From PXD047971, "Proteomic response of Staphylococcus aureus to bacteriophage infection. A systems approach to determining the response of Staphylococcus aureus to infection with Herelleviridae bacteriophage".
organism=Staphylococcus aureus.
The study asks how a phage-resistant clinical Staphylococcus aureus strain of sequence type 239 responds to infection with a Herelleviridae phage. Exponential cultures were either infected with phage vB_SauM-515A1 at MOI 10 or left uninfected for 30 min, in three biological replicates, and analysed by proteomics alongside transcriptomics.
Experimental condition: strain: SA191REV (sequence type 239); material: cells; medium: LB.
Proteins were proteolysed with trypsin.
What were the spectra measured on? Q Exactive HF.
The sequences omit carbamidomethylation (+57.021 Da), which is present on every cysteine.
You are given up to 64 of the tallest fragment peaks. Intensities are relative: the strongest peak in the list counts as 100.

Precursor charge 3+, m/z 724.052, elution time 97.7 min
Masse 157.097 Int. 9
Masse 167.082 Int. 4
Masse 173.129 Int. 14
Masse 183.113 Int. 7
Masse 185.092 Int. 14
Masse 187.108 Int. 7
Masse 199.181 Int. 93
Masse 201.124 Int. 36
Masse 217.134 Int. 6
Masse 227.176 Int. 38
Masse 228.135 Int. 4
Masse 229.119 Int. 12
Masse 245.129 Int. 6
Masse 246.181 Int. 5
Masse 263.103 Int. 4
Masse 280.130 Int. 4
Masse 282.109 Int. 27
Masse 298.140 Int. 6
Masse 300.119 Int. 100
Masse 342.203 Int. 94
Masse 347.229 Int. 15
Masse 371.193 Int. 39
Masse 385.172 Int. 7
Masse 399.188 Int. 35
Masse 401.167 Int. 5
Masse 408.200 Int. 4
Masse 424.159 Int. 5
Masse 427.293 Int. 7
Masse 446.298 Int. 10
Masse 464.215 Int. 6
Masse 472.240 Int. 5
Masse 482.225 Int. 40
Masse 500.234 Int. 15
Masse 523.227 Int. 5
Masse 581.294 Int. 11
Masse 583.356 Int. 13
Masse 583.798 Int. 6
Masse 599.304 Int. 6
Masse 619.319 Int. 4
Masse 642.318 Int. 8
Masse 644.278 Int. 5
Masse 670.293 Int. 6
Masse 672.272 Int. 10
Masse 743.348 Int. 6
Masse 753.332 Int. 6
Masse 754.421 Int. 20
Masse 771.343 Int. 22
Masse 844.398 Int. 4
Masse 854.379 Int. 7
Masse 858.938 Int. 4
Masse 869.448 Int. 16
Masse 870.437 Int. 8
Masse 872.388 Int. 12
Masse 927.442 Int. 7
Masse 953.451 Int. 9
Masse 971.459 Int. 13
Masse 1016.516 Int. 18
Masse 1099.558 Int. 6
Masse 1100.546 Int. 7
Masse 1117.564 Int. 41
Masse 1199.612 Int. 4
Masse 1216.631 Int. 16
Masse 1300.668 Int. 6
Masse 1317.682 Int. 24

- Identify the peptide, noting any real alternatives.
    IIDIPSDVTVTFDGNHVTVK, probability 0.99

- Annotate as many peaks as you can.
  157.097 = PS-CO internal, 167.082 = PS-H2O internal, 173.129 = VT-CO internal, 183.113 = VT-H2O internal, 185.092 = PS internal, 199.181 = a2, 201.124 = VT internal, 227.176 = b2, 229.119 = ID internal, 246.181 = y2, 263.103 = FD internal, 282.109 = PSD-H2O internal, 300.119 = PSD internal, 342.203 = b3, 347.229 = y3, 399.188 = PSDV internal, 408.200 = GNHV internal, 424.159 = DGNH internal, 446.298 = y4, 500.234 = PSDVT internal, 583.356 = y5, 599.304 = PSDVTV internal, 754.421 = y7, 869.448 = y8, 1016.516 = y9, 1099.558 = y10-H2O, 1100.546 = y10-NH3, 1117.564 = y10, 1199.612 = y11-NH3, 1216.631 = y11, 1317.682 = y12

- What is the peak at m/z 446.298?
  The peak at m/z 446.298 is assigned to y4, which represents the last 4 residues (VTVK), charge 1+.

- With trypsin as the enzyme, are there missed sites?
  No.

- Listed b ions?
  b2 and b3.